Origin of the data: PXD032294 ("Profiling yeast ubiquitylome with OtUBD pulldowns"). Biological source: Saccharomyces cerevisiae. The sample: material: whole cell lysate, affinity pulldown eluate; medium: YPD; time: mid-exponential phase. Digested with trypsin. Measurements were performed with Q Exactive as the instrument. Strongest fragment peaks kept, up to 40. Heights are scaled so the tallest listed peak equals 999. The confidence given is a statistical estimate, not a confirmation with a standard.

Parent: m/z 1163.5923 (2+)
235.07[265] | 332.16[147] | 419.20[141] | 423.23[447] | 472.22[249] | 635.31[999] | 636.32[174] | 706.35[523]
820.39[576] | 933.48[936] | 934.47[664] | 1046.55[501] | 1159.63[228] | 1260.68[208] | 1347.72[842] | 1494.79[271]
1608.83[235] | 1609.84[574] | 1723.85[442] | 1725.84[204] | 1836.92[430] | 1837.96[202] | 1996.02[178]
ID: AIM[+15.9949]SALDNFSTLILNAPDFTR
ID confidence: very strong
Calculated mass: 2325.1675 Da
Precursor error: +1.1 ppm
Backbone bonds with an ion: 15 of 20
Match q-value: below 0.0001
Protein: Uridine permease (FUI1, P38196)
Location: 335-355
Protein's organism: Saccharomyces cerevisiae
Measured neutral mass: 2325.170 Da
Order taken from the database: A1-M3, P17-D18, F19-R21
Identified fragments: 423.23 (y3), 635.31 (y5), 706.35 (y6), 820.39 (y7), 933.48 (y8), 1046.55 (y9), 1159.63 (y10), 1260.68 (y11), 1347.72 (y12), 1494.79 (y13), 1608.83 (y14), 1723.85 (y15), 1836.92 (y16), 332.16 (b3), 419.20 (b4), 472.22 (b5-H2O), 235.07 (int. M[+15.9949]S)